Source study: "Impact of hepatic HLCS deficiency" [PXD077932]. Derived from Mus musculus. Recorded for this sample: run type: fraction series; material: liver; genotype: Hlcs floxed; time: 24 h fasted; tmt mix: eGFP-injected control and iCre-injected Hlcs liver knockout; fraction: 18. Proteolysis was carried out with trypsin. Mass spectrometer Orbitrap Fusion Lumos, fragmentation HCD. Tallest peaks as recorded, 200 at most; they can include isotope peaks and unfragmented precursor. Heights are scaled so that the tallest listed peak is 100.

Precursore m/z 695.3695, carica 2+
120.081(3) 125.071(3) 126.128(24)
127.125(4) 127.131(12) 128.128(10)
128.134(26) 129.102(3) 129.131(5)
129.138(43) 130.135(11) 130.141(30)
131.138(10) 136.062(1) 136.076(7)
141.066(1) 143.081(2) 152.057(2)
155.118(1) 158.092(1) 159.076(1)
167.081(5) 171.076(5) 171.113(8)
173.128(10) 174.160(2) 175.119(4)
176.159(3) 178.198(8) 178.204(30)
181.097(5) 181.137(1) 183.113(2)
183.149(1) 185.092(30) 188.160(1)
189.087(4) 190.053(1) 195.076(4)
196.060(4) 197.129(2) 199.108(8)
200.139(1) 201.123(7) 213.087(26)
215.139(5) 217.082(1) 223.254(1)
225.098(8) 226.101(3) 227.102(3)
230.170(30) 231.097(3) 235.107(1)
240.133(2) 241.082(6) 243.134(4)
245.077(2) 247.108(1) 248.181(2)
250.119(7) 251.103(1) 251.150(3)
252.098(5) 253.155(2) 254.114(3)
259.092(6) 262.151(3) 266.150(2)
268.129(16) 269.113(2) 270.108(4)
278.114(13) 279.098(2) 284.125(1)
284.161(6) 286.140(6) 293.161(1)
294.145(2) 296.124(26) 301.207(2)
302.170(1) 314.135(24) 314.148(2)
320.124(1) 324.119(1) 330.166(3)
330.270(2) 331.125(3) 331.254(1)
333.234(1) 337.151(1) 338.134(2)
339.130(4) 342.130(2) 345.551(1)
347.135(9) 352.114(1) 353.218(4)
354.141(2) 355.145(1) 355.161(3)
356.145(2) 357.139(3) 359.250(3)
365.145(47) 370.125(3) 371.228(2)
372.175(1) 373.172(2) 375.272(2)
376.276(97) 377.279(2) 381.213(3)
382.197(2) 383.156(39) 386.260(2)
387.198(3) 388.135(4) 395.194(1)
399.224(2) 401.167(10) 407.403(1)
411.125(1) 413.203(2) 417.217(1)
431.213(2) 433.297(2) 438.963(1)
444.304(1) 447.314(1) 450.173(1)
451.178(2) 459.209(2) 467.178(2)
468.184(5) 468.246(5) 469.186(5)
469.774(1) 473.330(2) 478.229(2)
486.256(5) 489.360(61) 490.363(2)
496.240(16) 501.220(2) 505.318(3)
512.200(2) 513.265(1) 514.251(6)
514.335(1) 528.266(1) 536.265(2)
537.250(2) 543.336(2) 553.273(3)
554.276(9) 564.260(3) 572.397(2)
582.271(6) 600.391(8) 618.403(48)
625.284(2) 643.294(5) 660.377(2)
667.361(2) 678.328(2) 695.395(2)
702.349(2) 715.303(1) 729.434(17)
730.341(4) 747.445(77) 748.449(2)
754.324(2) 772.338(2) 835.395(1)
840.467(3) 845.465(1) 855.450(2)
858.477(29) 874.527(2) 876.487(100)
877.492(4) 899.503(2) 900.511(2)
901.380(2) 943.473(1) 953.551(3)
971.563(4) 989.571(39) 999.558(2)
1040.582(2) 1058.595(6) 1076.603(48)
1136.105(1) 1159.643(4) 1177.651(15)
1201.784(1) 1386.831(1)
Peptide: DPTSLEEEIK[TMT6plex] 0.99
Mods: a TMT 6/10/11-plex tag on K10
Molecular formula: C57[13C]4H101N12[15N]O23
Calculated mass: 1388.7238 Da
Mass error: +0.5 ppm
Backbone bonds with an ion: 8 of 9
Observed mass: 1388.724 Da
Stretches of unproven order: D1-P2
Interpreted peaks: 876.487 = y(5)+, 376.276 = y(1)+, 747.445 = y(4)+, 489.360 = y(2)+, 618.403 = y(3)+, 1076.603 = y(7)+, 129.138 = reporter ion, 989.571 = y(6)+, 383.156 = b(4)-H2O+, 230.170 = cleaved tag, 185.092 = a(2)+, 130.141 = reporter ion, 858.477 = y(5)-H2O+, 296.124 = b(3)-H2O+, 128.134 = reporter ion, 213.087 = b(2)+, 126.128 = reporter ion, 314.135 = b(3)+, 729.434 = y(4)-H2O+, 496.240 = b(5)-H2O+, 1177.651 = y(8)+, 127.131 = reporter ion, 130.135 = reporter ion, 401.167 = b(4)+, 173.128 = int SL-CO, 128.128 = reporter ion, 131.138 = reporter ion, 600.391 = y(3)-H2O+, 199.108 = int PT, 171.113 = int PT-CO, 201.123 = int SL, 286.140 = a(3)+, 259.092 = int EE, 514.251 = b(5)+, 1058.595 = y(7)-H2O+, 284.161 = int TSL-H2O, 241.082 = int EE-H2O, 181.097 = int PT-H2O, 171.076 = int TS-H2O, 643.294 = b(6)+, 215.139 = int LE-CO, 129.131 = reporter ion, 486.256 = a(5)+, 388.135 = int EEE, 243.134 = int LE, 195.076 = b(2)-H2O+, 1159.643 = y(8)-H2O+, 189.087 = int TS, 971.563 = y(6)-H2O+, 127.125 = reporter ion, 877.492 = y(5)+ iso1, 330.166 = int SLE, 370.125 = int EEE-H2O, 231.097 = int EE-CO, 359.250 = y(1)-NH3+, 772.338 = b(7)+, 490.363 = y(2)+ iso1, 748.449 = y(4)+ iso1, 377.279 = y(1)+ iso1, 625.284 = b(6)-H2O+, 183.113 = int SL-H2O, 501.220 = int LEEE, 459.209 = int SLEE, 399.224 = int PTSL, 431.213 = int TSLE, 373.172 = a(4)+, 754.324 = b(7)-H2O+, 901.380 = b(8)+, 528.266 = int PTSLE, 372.175 = int LEE, 302.170 = int TSL